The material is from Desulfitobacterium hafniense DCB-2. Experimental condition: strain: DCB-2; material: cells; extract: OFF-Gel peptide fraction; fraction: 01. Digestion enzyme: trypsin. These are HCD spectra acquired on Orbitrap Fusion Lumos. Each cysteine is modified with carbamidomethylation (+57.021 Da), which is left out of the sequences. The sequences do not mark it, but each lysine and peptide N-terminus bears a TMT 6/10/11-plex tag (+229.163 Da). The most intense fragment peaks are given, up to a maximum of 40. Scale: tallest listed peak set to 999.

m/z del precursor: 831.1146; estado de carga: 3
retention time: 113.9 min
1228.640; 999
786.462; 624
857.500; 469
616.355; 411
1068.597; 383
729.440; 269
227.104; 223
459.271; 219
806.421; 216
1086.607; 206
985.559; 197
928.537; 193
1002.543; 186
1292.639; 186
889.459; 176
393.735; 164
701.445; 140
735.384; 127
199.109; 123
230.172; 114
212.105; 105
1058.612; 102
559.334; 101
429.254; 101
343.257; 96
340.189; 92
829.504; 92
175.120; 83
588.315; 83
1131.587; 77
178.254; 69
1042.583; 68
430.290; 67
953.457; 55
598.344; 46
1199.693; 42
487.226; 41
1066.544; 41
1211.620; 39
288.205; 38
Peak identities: 175.120 [y_1], 288.205 [y_2], 459.271 [y_4], 588.315 [y_5], 735.384 [y_6], 806.421 [y_7], 953.457 [y_8], 1066.544 [y_9], 1292.639 [y_11], 343.257 [b_1], 430.290 [b_2], 559.334 [b_3], 616.355 [b_4], 729.440 [b_5], 786.462 [b_6], 857.500 [b_7], 928.537 [b_8], 985.559 [b_9], 1086.607 [b_10], 1199.693 [b_11], 889.459 [y_8-CH4SO], 1002.543 [y_9-CH4SO], 1131.587 [y_10-CH4SO], 1228.640 [y_11-CH4SO], 598.344 [b_4-H2O], 1068.597 [b_10-H2O], 701.445 [a_5], 829.504 [a_7], 1058.612 [a_10], 199.109 [int(PE-CO)], 227.104 [int(PE)], 340.189 [int(IPE)], 487.226 [int(PELM[Oxidation])], 230.172 [whole tag]
Candidate: LSEGIGAAGTIPELM[Oxidation]AFEGNIR [very strong]
Mods: oxidation on M15; Molecular formula: C106[13C]4H180N27[15N]O35S; Error: +9.2 ppm; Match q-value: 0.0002; Precursor neutral mass: 2490.322 Da